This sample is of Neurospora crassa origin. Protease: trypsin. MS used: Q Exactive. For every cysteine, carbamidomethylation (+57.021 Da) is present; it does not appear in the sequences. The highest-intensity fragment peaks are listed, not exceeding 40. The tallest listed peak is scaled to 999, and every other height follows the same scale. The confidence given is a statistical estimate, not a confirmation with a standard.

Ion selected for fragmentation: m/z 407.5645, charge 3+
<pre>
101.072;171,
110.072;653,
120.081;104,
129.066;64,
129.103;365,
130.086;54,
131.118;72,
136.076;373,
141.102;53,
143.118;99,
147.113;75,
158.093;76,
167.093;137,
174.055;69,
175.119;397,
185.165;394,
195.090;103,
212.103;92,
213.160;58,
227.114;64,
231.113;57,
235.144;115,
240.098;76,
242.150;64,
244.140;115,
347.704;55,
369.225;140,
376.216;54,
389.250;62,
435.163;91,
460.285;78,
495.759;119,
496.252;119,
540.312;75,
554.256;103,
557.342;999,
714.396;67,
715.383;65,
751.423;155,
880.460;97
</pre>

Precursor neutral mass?
With 1.00728 as the proton mass, (m/z − 1.00728) × 3 = 1219.672 Da.

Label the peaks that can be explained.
{"y5": 557.34, "Imm-H": 110.07, "y1": 175.12, "a2": 185.17, "Imm-Q": 101.07, "y7": 751.42, "int(GH-28)": 167.09, "y9-17^2+": 496.25, "y9-18^2+": 495.76, "int(GH)": 195.09, "y8": 880.46, "y4": 460.29, "y1-17": 158.09, "y5-17": 540.31, "int(LQ)": 242.15, "y3": 389.25, "b2": 213.16, "y6^2+": 347.70, "y7^2+": 376.22}

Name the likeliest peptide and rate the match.
VLQEGHPATLR [99%]

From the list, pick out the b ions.
b2.

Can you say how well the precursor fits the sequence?
A theoretical m/z of 407.5630 puts the error at +3.6 ppm.